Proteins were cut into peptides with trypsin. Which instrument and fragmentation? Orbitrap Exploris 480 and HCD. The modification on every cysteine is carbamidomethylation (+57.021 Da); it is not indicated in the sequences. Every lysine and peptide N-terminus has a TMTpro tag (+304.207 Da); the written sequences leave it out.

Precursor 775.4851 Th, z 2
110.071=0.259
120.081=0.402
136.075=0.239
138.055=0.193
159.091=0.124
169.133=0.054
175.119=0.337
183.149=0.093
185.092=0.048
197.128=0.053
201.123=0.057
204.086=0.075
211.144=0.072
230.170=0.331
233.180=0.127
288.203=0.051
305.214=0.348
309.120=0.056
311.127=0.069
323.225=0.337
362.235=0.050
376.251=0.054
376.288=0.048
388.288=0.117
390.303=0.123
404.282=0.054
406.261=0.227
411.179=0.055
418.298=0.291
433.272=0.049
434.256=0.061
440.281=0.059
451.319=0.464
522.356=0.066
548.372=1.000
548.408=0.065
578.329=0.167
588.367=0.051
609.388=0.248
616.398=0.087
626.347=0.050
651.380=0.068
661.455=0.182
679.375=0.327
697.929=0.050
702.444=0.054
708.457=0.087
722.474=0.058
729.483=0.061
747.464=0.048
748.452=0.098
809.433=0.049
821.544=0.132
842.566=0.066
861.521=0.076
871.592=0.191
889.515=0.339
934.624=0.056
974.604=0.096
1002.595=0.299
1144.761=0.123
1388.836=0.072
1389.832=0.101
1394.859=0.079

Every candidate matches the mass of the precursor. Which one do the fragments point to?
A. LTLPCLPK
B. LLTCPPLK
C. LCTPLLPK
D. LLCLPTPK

Selected: C, LCTPLLPK. b and y ions matched to peaks: 7 for A, 4 for B, 9 for C and 4 for D.

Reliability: 98%
Peak annotations:
305.214  tag ion
390.303  a1
418.298  b1
451.319  y1
548.372  y2
578.329  b2
651.380  a3
661.455  y3
679.375  b3
861.521  a5
871.592  y5
889.515  b5
974.604  a6
1002.595  b6